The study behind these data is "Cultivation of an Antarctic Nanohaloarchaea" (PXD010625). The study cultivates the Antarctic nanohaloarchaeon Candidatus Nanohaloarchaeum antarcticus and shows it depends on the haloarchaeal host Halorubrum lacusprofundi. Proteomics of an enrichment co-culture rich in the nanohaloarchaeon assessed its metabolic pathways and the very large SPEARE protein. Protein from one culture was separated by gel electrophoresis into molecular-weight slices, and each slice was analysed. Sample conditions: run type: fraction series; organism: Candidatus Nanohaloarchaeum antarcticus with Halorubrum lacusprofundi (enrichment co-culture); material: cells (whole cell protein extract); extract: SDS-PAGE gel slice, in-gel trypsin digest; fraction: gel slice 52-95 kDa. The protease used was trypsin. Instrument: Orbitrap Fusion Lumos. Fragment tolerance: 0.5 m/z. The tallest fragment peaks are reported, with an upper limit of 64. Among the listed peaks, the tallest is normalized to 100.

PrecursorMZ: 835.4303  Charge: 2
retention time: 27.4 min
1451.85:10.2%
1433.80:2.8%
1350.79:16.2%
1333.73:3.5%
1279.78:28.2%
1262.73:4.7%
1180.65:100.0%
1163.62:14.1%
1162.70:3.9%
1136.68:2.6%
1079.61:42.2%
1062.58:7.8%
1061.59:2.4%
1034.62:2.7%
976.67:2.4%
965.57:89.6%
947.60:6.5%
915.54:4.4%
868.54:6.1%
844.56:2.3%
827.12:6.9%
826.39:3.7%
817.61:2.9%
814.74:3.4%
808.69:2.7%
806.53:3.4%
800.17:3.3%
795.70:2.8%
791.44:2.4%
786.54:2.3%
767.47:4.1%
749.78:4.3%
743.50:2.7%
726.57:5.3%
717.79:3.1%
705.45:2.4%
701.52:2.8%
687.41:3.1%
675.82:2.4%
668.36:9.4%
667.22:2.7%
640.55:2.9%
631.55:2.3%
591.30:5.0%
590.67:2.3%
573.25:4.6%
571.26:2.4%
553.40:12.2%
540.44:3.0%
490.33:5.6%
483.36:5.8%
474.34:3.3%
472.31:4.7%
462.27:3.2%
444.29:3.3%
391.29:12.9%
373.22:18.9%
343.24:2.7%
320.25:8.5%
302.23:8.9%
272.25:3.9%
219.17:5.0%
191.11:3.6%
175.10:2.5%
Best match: AFTAVTNPTVN[Deamidated]SYKR
Match probability: 0.98
Competing matches: nothing close
Formula: C74H116N20O24
Monoisotopic mass: 1668.8471 Da
Error: -0.7 ppm
Bond coverage: 12 of 14
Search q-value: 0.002
Ion assignments:
- 175.10: y1
- 191.11: a2
- 219.17: b2
- 302.23: b3-H2O
- 320.25: b3
- 373.22: b4-H2O
- 391.29: b4
- 462.27: a5
- 472.31: b5-H2O
- 483.36: y8^2
- 490.33: b5
- 540.44: y9^2
- 553.40: y4
- 591.30: b6
- 640.55: y11^2
- 668.36: y5
- 687.41: b7-H2O
- 705.45: b7
- 726.57: y13^2
- 767.47: y6
- 800.17: y14^2
- 868.54: y7
- 947.60: y8-H2O
- 965.57: y8
- 1061.59: y9-H2O
- 1062.58: y9-NH3
- 1079.61: y9
- 1162.70: y10-H2O
- 1163.62: y10-NH3
- 1180.65: y10
- 1262.73: y11-NH3
- 1279.78: y11
- 1333.73: y12-NH3
- 1350.79: y12
- 1433.80: y13-H2O
- 1451.85: y13